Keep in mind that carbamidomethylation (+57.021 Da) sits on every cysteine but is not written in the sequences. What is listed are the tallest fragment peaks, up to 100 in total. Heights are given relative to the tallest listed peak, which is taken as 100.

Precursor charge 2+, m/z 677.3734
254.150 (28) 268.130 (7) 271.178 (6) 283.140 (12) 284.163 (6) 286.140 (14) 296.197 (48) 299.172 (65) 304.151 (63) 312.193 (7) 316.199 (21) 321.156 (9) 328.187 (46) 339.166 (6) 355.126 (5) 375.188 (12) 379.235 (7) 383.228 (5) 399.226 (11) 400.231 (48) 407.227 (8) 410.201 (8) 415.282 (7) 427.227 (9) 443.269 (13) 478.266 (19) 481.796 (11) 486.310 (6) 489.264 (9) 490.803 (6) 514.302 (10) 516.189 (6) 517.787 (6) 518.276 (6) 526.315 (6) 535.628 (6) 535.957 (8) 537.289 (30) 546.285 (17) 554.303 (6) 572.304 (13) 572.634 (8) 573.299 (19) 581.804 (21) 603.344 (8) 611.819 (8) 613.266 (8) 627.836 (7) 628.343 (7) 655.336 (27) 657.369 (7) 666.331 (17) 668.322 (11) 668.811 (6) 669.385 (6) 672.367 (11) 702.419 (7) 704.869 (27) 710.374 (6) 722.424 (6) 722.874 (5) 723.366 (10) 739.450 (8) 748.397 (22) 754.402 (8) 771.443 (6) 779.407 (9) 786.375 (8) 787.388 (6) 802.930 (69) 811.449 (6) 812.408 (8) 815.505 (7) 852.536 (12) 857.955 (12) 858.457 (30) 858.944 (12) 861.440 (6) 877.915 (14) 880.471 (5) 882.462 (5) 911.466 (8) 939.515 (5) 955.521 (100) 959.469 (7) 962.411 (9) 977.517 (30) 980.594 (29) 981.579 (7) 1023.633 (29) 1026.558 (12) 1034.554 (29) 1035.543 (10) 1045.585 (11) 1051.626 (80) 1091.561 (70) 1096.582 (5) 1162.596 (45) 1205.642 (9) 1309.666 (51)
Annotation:
- y9+, 955.521
- b3+, 328.187
- y6-NH3+, 655.336
- y5+, 573.299
- y9++, 478.266
- y10+, 1026.558
- b4+, 399.226
- y6+, 672.367
- y7+, 771.443
Putative IDs:
1. DVLAPSVVPDSVR (very high, 99%)
Chemical formula: C59H100N16O20
Monoisotopic mass: 1352.7300 Da
Explained intensity: 15%
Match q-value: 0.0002
Protein: Amidinotransferase family protein (MXAN_6903, Q1CX56)
Location: 227-239
Protein's organism: Myxococcus xanthus
Precursor neutral mass: 1352.732 Da
Order not fixed by the main ion series: D1-L3, P5-S6, P9-R13
Probably mixed in: ANLQPVVFAGGPTLEHPQR (3+), giving b3+ 299.172, y3+ 400.231, b4+ 427.227, y4+ 537.289, y5+ 666.331, b7+ 722.424, y8+ 977.517, y10+ 1091.561, y11+ 1162.596, y12+ 1309.666

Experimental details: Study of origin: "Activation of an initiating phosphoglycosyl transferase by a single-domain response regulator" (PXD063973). The sample analysed here came from Myxococcus xanthus DK 1622. The sample: strain: DK1622 background; material: cells. Digestion of the proteins employed trypsin. The instrument was Orbitrap Exploris 480, and the fragmentation method was HCD.